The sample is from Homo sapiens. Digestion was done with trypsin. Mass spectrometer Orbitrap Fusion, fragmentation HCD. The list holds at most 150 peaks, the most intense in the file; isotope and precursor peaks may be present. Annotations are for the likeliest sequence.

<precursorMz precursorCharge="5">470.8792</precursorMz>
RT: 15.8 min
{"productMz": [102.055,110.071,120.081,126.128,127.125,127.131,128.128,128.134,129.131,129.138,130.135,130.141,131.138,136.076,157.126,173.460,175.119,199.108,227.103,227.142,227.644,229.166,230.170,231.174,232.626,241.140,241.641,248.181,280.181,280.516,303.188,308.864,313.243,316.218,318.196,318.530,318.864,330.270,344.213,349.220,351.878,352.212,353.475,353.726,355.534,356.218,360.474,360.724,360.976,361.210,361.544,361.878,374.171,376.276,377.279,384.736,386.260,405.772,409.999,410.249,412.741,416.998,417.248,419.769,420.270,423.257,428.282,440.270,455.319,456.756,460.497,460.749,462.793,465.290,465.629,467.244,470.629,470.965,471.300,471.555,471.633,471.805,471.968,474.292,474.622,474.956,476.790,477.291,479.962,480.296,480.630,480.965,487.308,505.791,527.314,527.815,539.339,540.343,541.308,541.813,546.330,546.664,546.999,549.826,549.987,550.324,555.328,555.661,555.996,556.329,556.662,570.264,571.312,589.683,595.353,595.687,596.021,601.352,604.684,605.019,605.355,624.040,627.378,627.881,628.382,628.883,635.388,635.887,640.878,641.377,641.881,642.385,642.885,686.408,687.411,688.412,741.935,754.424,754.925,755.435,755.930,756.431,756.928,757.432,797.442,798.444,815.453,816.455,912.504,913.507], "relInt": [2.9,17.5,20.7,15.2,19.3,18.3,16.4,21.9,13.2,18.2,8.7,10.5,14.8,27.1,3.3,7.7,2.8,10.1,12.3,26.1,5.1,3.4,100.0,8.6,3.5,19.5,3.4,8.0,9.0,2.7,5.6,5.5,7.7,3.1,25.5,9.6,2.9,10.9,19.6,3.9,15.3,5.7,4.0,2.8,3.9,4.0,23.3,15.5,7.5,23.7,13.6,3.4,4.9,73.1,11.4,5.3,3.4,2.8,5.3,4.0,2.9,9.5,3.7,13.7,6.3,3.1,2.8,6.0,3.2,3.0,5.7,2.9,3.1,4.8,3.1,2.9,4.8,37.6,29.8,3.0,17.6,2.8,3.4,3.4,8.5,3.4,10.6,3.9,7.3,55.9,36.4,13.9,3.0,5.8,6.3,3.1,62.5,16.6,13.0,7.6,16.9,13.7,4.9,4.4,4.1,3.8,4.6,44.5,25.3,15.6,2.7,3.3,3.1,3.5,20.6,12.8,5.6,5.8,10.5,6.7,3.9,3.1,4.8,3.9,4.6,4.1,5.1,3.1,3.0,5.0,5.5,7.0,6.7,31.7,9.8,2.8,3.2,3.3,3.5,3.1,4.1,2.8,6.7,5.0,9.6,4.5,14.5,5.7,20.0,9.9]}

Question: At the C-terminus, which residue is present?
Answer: Residue: lysine (K).

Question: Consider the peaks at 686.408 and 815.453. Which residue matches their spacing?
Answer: The step is 129.045; glutamate (E) has residue mass 129.043 and matches it.

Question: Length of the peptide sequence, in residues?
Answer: Length: 11 residues.

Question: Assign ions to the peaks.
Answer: 230.170 whole tag, 376.276 y1, 539.339 y2, 480.296 b6^3+, 555.661 b8^3+, 480.630 b6^3+ iso1, 686.408 y3, 136.076 Imm-Y, 318.196 b4^3+, 555.996 b8^3+ iso1, 361.210 b5^3+, 128.134 tag reporter, 120.081 Imm-F, 912.504 y5, 344.213 b1, 241.140 b2^2+, 127.125 tag reporter, 127.131 tag reporter, 129.138 tag reporter, 110.071 Imm-H, 540.343 y2 iso1, 128.128 tag reporter, 556.329 b8^3+ iso2, 126.128 tag reporter, 131.138 tag reporter, 815.453 y4, 480.965 b6^3+ iso2, 419.769 b3^2+, 361.544 b5^3+ iso1, 129.131 tag reporter, 541.308 b5^2+, 227.103 internal PE, 377.279 y1 iso1, 476.790 b4^2+, 130.141 tag reporter, 604.684 b9^3+, 199.108 internal PE-CO, 913.507 y5 iso1, 687.411 y3 iso1, 797.442 y4-H2O, 318.530 b4^3+ iso1, 280.181 b3^3+, 130.135 tag reporter, 231.174 whole tag iso1, 541.813 b5^2+ iso1, 605.019 b9^3+ iso1, 756.928 y8^2+, 420.270 b3^2+ iso1, 601.352 internal K[TMT6plex]NE, 816.455 y4 iso1, 635.388 y6^2+, 757.432 y8^2+ iso1, 374.171 internal PEF, 798.444 y4-H2O iso1, 477.291 b4^2+ iso1, 605.355 b9^3+ iso2, 232.626 b2-NH3^2+, 361.878 b5^3+ iso2, 241.641 b2^2+ iso1, 455.319 internal K[TMT6plex]P, 635.887 y6^2+ iso1, 316.218 a1, 624.040 y9^3+, 487.308 internal EK[TMT6plex], 456.756 y5^2+, 318.864 b4^3+ iso2, 102.055 Imm-E, 688.412 y3 iso2, 280.516 b3^3+ iso1, 556.662 b8^3+ iso3

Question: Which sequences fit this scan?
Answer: [TMT6plex]-NHK[TMT6plex]NEK[TMT6plex]PEFYK[TMT6plex], 99%

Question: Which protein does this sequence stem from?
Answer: Coiled-coil domain-containing protein 81 (CCDC81, Q6ZN84), residues 397 to 407.

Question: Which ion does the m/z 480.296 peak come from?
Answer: You are looking at b6^3+ at m/z 480.296, which corresponds to the first 6 residues (NHKNEK), charge 3+.

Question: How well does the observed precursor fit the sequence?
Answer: Theory gives m/z 470.8796; the error is then -0.9 ppm.

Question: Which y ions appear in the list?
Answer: y1, y2, y3, y4, y5, y6, y8 and y9.